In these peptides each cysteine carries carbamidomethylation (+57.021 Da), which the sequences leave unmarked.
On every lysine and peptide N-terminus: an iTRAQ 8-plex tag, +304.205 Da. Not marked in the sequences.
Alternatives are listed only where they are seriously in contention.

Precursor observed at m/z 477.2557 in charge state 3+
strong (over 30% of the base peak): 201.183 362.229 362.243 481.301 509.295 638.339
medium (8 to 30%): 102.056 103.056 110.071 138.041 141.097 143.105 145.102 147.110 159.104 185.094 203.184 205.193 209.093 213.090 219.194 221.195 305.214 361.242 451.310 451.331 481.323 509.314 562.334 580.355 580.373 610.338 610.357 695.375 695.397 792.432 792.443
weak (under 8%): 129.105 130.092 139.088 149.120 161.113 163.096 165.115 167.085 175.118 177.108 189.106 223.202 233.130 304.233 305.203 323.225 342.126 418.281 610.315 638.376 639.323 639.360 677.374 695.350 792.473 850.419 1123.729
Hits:
#1 GFEPDEK [99%]
PTMs: only the fixed ones
Formula: C50[13C]14H100N14[15N]2O20
Calculated monoisotopic mass: 1428.7710 Da
Matched intensity: 39%
Bonds covered: 6 of 6
Measured neutral mass: 1428.745 Da
Stretches of unproven order: none
Peak annotations: internal-EPD (342.126) | b1 (362.229) | y1 (451.310) | a2 (481.301) | b2 (509.295) | y2-H2O (562.334) | y2 (580.355) | a3 (610.357) | b3 (638.339) | y3-H2O (677.374) | y3 (695.397) | y4 (792.443) | b5 (850.419)

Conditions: Sample organism: Arachis hypogaea. Conditions of this sample: run type: fraction series; material: shell; extract: high-pH reversed-phase peptide fraction; itraq channels: mixed treatment conditions. Protease used: trypsin. Mass spectrometer: TripleTOF 5600.